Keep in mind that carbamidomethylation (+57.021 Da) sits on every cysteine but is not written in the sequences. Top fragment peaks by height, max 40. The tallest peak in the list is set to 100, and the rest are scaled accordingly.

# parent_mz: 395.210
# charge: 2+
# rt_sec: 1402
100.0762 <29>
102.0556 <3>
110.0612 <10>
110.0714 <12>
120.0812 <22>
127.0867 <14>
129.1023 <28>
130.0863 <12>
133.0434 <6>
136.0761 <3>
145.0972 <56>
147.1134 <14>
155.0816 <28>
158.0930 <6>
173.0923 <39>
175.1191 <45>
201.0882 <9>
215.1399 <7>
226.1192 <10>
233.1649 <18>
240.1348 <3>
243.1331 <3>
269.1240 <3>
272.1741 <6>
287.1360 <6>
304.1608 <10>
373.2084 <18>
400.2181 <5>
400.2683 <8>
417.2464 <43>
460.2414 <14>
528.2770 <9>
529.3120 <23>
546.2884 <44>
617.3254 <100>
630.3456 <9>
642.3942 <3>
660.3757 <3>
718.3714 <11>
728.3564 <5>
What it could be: {"ATAELER": "very high, 99%"}
PTMs: none
Backbone bonds with an ion: 6 of 6
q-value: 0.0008
Organism: Homo sapiens
Stretches of unproven order: none
Ions assigned: 175.1191 y1, 304.1608 y2, 417.2464 y3, 546.2884 y4, 617.3254 y5, 718.3714 y6, 173.0923 b2, 158.0930 y1-NH3, 287.1360 y2-NH3, 400.2181 y3-NH3, 528.2770 y4-H2O, 155.0816 b2-H2O, 226.1192 b3-H2O, 145.0972 a2, 201.0882 int. AE, 215.1399 int. EL-CO, 243.1331 int. EL, 102.0556 immonium E

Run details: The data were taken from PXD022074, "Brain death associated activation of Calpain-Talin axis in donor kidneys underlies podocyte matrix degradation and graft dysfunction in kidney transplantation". Source species: Homo sapiens. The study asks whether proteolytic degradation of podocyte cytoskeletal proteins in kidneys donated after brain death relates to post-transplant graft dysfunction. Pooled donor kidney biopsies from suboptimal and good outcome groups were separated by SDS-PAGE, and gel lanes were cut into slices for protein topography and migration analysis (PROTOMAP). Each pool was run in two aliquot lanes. Conditions of this sample: run type: fraction series; material: kidney cortex biopsy, pooled; fraction: gel slice 06. Protease: trypsin. Measurements were performed with Q Exactive HF as the instrument.